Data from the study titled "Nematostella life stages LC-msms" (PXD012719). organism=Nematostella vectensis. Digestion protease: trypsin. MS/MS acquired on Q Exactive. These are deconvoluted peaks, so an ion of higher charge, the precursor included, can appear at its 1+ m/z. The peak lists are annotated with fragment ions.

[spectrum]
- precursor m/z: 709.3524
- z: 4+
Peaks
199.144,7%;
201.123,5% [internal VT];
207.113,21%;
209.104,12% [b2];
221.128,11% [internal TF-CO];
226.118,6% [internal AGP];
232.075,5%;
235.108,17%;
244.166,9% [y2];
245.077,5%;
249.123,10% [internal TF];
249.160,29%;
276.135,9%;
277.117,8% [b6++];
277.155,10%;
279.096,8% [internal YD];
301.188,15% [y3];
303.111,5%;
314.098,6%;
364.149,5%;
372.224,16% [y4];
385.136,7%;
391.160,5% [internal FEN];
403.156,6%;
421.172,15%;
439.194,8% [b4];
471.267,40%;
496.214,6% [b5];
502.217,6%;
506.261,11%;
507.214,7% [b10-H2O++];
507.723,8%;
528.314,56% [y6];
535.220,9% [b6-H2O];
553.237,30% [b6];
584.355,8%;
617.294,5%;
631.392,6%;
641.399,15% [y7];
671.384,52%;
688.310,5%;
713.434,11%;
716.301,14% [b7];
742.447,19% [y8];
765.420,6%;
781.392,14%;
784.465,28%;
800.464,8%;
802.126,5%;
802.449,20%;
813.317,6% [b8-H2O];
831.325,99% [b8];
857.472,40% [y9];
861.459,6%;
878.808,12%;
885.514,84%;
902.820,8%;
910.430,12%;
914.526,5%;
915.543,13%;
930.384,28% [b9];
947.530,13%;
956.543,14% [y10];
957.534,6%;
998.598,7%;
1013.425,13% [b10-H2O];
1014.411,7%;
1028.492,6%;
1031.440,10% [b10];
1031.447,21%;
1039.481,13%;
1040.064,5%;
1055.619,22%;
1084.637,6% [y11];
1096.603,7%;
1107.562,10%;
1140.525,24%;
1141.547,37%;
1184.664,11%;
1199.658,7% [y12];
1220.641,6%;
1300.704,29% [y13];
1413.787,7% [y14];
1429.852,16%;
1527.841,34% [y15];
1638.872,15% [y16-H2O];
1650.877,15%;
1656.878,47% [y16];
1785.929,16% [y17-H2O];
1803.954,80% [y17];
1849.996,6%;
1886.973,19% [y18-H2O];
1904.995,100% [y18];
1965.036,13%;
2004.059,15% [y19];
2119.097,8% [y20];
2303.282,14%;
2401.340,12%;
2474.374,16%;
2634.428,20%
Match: HATEGGYDVTFENLTDKVDTLGVAGPK [high]
Formula: C124H192N32O44
Precursor mass error: +1.2 ppm
Explained intensity: 51%
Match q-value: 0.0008